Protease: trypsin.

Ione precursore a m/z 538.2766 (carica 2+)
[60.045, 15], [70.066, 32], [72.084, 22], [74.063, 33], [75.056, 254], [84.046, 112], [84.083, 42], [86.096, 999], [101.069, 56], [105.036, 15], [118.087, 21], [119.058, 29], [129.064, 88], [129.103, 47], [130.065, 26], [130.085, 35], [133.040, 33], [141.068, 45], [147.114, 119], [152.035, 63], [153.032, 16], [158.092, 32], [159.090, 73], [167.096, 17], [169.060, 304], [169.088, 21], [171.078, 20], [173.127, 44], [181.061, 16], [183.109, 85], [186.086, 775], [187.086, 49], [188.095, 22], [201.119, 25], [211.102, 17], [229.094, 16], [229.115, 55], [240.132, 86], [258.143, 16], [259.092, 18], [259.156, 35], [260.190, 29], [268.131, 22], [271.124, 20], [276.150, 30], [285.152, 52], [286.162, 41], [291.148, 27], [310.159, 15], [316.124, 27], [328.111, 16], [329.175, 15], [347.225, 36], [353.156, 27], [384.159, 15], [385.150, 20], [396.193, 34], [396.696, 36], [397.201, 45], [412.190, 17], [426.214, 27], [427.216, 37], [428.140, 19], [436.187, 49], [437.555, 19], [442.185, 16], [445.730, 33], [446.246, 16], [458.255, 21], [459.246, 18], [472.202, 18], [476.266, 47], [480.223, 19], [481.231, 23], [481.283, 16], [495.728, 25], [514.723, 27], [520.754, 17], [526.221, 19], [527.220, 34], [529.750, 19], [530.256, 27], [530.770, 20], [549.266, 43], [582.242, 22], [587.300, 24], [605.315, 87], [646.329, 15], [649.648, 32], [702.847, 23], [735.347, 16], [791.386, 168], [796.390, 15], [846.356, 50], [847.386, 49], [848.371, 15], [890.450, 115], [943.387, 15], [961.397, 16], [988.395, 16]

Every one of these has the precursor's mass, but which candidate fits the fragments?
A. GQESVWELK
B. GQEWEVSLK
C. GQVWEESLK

The answer is GQVWEESLK, option C. The number of matched b and y ions is 4 for A, 5 for B and 10 for C.

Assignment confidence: very high
Ion assignments: {"y1 +K": 147.114, "y2 +L": 260.190, "y3 +S": 347.225, "y4 +E": 476.266, "y5 +E": 605.315, "y6 +W": 791.386, "y6 2+": 396.193, "y7 +V": 890.450, "y7 2+": 445.730, "b2 +GQ": 186.086, "b3 +V": 285.152, "y1-H2O": 129.103, "y1-NH3": 130.085, "y4-H2O": 458.255, "y4-NH3": 459.246, "y5-H2O": 587.300, "b2-NH3": 169.060, "b3-NH3": 268.131, "a2": 158.092, "precursor-NH3 2+": 529.750, "internal SL-CO": 173.127, "internal SL-H2O": 183.109, "internal SL": 201.119, "internal EE": 259.092, "internal WE": 316.124, "imm S": 60.045, "imm L/I": 86.096, "imm Q": 101.069, "imm W": 159.090}